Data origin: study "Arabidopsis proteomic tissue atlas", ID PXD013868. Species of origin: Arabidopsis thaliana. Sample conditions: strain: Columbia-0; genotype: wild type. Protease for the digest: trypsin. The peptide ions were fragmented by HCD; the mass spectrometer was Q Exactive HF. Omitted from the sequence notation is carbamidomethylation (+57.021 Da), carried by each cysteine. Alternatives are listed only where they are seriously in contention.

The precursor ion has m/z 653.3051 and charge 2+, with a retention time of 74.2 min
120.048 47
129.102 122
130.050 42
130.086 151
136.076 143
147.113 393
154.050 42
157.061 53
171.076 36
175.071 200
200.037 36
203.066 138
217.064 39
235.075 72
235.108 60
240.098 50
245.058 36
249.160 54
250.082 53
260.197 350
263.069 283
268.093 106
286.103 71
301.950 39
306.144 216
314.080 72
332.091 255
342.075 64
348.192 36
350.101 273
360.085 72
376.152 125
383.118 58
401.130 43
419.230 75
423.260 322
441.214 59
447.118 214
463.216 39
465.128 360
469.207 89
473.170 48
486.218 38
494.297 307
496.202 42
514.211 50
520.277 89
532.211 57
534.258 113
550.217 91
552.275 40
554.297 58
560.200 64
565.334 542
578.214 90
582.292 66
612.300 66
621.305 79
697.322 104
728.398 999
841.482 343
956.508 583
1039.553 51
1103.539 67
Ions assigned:
  147.11 y1
  260.20 y2
  423.26 y3
  494.30 y4
  565.33 y5
  728.40 y6
  841.48 y7
  956.51 y8
  1103.54 y9
  552.28 y9++
  203.07 b2
  350.10 b3
  465.13 b4
  578.21 b5
  129.10 y1-H2O
  130.09 y1-NH3
  520.28 y9-CH4SO++
  286.10 b3-CH4SO
  332.09 b3-H2O
  401.13 b4-CH4SO
  447.12 b4-H2O
  514.21 b5-CH4SO
  560.20 b5-H2O
  175.07 a2
  550.22 a5
  621.31 precursor-CH4SO++
  217.06 internal SM(ox)-H2O
  235.08 internal SM(ox)
  235.11 internal YA
  263.07 internal M(ox)D
  306.14 internal YAA
  348.19 internal LYA
  376.15 internal M(ox)DL
  419.23 internal LYAA
  463.22 internal DLYA
  469.21 internal YAAY
  136.08 immonium Y
Best match: DSM(ox)DLYAAYIK [99%]
Modified residues: oxidation on M3
Molecular formula: C58H88N12O20S
Monoisotopic mass: 1304.5959 Da
Mass error: -0.2 ppm
Intensity explained: 83%
Bonds covered: 9 of 10
Source protein: Soluble inorganic pyrophosphatase 2 (PPA2, P21216)
Precursor neutral mass: 1304.596 Da